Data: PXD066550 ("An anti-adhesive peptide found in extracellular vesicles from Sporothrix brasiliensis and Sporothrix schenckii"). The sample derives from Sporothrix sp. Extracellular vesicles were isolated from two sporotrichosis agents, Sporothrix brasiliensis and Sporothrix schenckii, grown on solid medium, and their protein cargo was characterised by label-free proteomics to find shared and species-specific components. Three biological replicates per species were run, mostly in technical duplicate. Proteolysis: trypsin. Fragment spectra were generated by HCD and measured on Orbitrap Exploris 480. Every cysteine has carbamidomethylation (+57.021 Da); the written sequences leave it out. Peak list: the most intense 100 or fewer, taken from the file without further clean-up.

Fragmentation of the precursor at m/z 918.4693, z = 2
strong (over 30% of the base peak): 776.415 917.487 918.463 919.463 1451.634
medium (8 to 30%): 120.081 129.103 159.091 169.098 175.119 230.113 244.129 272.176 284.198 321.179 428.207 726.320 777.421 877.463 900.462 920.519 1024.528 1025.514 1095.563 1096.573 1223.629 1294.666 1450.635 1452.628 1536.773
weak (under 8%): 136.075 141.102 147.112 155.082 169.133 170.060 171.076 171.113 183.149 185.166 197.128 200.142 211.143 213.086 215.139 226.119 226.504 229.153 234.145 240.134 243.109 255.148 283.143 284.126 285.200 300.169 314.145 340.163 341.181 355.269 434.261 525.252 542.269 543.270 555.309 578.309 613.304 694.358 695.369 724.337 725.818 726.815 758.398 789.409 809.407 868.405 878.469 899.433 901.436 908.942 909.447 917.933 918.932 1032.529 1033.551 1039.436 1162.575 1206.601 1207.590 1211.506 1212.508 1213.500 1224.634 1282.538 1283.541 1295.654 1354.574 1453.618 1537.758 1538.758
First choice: WLGGQAQAFTPTGSISSK (prob. 99%)
Modified residues: none
Monoisotopic mass: 1834.9214 Da
Error: +1.5 ppm
Explained intensity: 41%
Bonds covered: 12 of 17
Measured neutral mass: 1834.924 Da
Residues whose order the peaks leave open: W1-L2, G3-Q5, P11-T12, G13-S14
Matched peaks: 120.081 Imm-F | 129.103 y1-H2O | 147.112 y1 | 159.091 Imm-W | 234.145 y2 | 243.109 internal GGQ | 272.176 a2 | 300.169 b2 | 314.145 internal GGQA | 321.179 y3 | 434.261 y4 | 525.252 b5-NH3 | 542.269 b5 | 578.309 y6 | 613.304 b6 | 724.337 b7-NH3 | 758.398 y8-H2O | 776.415 y8 | 777.421 y8 M+1 | 877.463 y9 | 878.469 y9 M+1 | 918.463 prec²⁺ | 1024.528 y10 | 1095.563 y11 | 1096.573 y11 M+1 | 1206.601 y12-NH3 | 1223.629 y12 | 1224.634 y12 M+1 | 1294.666 y13 | 1536.773 y16